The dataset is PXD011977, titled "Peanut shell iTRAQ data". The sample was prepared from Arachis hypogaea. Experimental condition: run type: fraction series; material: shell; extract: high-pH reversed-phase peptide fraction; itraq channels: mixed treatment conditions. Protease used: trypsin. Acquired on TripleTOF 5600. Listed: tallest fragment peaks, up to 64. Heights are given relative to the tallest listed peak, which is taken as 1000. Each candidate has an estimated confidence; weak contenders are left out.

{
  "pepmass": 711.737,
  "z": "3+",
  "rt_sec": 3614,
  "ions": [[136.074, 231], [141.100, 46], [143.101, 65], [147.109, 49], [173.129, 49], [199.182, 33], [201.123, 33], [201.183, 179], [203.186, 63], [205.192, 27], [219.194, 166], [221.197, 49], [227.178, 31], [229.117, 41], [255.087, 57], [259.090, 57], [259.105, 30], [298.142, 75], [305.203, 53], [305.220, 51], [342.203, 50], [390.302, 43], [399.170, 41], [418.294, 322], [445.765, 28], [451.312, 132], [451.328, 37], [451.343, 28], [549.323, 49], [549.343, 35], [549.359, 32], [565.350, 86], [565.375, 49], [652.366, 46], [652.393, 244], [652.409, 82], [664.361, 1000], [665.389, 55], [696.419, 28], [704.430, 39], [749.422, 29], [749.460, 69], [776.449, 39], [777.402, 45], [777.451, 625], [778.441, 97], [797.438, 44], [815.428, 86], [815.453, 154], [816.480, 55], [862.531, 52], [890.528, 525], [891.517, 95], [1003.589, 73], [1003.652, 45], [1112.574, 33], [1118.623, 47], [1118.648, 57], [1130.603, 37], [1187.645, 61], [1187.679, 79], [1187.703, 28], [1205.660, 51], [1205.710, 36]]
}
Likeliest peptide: [iTRAQ8plex]-LMDILIN[Deamidated]SLYSNK[iTRAQ8plex]
How sure: 98%
Molecular formula: C82[13C]14H161N21[15N]2O28S; Share of listed intensity explained: 63%; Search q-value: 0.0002
What each peak is: Y immonium (136.074) | internal SL-CO (173.129) | internal SL (201.123) | internal DI (229.117) | internal DIL (342.203) | a1 (390.302) | b1 (418.294) | y1 (451.312) | b2 (549.343) | y2 (565.350) | y3 (652.393) | b3 (664.361) | b4 (777.451) | y4-H2O (797.438) | y4 (815.453) | a5 (862.531) | b5 (890.528) | y7-H2O (1112.574) | b7 (1118.648) | y7 (1130.603) | b8-H2O (1187.679) | b8 (1205.660)